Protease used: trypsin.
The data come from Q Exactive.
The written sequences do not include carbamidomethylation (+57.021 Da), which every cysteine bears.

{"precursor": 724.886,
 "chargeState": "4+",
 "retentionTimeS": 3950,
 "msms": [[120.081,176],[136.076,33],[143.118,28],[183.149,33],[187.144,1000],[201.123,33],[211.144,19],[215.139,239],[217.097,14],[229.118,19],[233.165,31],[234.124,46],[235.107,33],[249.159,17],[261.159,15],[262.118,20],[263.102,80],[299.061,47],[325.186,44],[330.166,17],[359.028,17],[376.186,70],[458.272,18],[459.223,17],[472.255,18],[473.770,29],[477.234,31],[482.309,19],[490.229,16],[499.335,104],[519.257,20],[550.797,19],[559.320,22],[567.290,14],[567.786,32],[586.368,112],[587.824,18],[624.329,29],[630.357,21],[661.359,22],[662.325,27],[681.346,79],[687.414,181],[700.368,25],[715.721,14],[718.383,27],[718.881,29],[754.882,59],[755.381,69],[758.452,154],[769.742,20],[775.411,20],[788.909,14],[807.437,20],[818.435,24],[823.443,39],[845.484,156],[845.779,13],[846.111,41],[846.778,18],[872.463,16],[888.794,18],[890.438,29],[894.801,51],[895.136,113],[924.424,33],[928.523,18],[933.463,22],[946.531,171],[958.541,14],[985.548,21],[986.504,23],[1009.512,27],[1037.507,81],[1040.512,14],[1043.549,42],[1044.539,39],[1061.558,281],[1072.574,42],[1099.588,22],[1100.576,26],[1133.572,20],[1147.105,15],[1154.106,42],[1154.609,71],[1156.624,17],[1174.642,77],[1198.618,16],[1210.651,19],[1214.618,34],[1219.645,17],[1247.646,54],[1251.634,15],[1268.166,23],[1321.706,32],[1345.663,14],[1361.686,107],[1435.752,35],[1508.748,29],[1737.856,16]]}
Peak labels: y4 at 499.335, y5 +S at 586.368, y6 +T at 687.414, y7 +A at 758.452, y8 +S at 845.484, y9 +T at 946.531, y9²⁺ at 473.770, y10 +D at 1061.558, y11 +L at 1174.642, y11²⁺ at 587.824, y12 +F at 1321.706, y12²⁺ at 661.359, y13 +N at 1435.752, y13²⁺ at 718.383, y15²⁺ +PI at 823.443, y19²⁺ at 1072.574, y20²⁺ +Y at 1154.106, y20³⁺ at 769.742, y21²⁺ +L at 1210.651, y21³⁺ at 807.437, y22²⁺ +D at 1268.166, y22³⁺ at 845.779, y23³⁺ +F at 894.801, b2 +TL at 215.139, b4 +FD at 477.234, b10 at 1251.634, y4-NH3 at 482.309, y9-H2O at 928.523, y10-H2O at 1043.549, y10-NH3 at 1044.539, y11-H2O at 1156.624, b4-H2O at 459.223, a2 at 187.144, int(LP-CO) at 183.149, int(DL-CO) at 201.123, int(LP) at 211.144, int(DL) at 229.118, int(LF-CO) at 233.165, int(NF-CO) at 234.124, int(FD-CO) at 235.107, int(LF) at 261.159, int(NF) at 262.118, int(FD) at 263.102, int(PIN) at 325.186, int(LDT) at 330.166, int(LFD) at 376.186, int(PINF) at 472.255, int(NFLD) at 490.229, int(PINFLD) at 700.368, immonium F at 120.081, immonium Y at 136.076, y13²⁺ 13C at 718.881, y23³⁺ 13C at 895.136, y20²⁺ 13C at 1154.609
Top candidate: TLFDLYNDRLPINFLDTSATSPVRK, 99%
Elemental formula: C131H206N34O40
Monoisotopic mass: 2895.5131 Da